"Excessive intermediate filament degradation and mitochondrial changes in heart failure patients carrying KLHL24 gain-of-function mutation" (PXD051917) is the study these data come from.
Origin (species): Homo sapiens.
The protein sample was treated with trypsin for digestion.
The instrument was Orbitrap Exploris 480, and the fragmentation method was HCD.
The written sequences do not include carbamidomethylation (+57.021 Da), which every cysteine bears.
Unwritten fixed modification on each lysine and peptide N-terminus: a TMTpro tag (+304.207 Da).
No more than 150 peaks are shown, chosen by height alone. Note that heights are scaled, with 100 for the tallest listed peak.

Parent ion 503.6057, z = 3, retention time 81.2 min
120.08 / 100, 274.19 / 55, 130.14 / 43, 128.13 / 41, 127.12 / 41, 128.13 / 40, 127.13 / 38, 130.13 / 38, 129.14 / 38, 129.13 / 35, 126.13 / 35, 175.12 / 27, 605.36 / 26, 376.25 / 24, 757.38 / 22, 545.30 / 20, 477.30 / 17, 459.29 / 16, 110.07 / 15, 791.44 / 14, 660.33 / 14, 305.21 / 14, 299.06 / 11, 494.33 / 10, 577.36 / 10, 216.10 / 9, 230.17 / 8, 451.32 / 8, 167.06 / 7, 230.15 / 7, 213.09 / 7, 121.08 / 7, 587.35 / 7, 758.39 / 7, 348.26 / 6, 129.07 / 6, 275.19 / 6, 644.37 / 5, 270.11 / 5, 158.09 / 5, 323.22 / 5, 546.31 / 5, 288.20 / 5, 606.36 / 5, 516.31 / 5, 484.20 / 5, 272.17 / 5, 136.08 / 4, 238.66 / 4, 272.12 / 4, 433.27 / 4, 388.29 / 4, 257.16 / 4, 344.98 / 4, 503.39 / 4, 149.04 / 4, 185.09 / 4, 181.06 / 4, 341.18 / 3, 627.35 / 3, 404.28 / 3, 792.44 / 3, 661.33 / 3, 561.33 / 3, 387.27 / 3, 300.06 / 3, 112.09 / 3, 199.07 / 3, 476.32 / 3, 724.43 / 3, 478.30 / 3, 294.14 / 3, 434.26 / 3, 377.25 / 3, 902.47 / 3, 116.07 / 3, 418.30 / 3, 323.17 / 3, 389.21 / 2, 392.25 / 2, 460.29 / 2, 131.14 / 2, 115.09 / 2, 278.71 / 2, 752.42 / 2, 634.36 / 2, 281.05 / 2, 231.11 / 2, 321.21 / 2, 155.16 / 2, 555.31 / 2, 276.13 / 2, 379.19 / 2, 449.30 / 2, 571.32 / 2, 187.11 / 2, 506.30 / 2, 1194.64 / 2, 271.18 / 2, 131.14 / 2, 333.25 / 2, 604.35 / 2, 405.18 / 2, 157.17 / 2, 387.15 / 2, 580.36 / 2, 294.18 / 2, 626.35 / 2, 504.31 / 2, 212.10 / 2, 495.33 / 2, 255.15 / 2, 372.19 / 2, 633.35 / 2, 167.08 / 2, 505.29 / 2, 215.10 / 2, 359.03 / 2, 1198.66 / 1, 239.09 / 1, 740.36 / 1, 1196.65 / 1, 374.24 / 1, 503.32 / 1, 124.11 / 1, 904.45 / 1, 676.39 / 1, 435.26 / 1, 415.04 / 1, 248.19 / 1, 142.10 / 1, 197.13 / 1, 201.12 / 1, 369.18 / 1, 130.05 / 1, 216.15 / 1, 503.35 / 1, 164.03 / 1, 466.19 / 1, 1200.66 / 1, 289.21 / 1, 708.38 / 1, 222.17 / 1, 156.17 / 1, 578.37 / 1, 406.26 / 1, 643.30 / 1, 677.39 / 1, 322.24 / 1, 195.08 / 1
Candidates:
1) ATQFPDGVDVR 99%
Modifications: only the fixed ones; Molecular formula: C60[13C]7H106N16[15N]2O21; Mass error: -0.2 ppm; Share of listed intensity explained: 74%; Bond coverage: 9 of 10; Protein match: Lysosomal phospholipase A and acyltransferase (PLA2G15, Q8NCC3); Taxon: Homo sapiens; Residues the ladder does not order: G7-V8
Peaks accounted for: 120.08 -> imm(F); 274.19 -> y2; 130.14 -> reporter; 128.13 -> reporter; 127.12 -> reporter; 128.13 -> reporter; 127.13 -> reporter; 130.13 -> reporter; 129.14 -> reporter; 129.13 -> reporter; 126.13 -> reporter; 175.12 -> y1; 605.36 -> b3; 376.25 -> b1; 757.38 -> y7; 545.30 -> y5; 477.30 -> b2; 459.29 -> b2-H2O; 660.33 -> y6; 305.21 -> cleaved tag; 577.36 -> a3; 213.09 -> int(PD); 121.08 -> imm(F) isotope; 587.35 -> b3-H2O; 758.39 -> y7 isotope; 348.26 -> a1; 275.19 -> y2 isotope; 270.11 -> int(PDG); 158.09 -> y1-NH3; 546.31 -> y5 isotope; 606.36 -> b3 isotope; 484.20 -> int(PDGVD); 272.12 -> int(DGV); 257.16 -> y2-NH3; 185.09 -> int(PD-CO); 661.33 -> y6 isotope; 112.09 -> imm(R-NH3); 724.43 -> a4; 478.30 -> b2 isotope; 377.25 -> b1 isotope; 389.21 -> y3; 460.29 -> b2-H2O isotope; 131.14 -> reporter; 752.42 -> b4; 276.13 -> int(QF); 379.19 -> y7 2+; 449.30 -> a2; 187.11 -> int(VD-CO); 131.14 -> reporter; 387.15 -> int(DGVD); 372.19 -> y3-NH3; 215.10 -> int(VD); 740.36 -> y7-NH3; 904.45 -> y8; 369.18 -> int(PDGV); 578.37 -> a3 isotope; 643.30 -> y6-NH3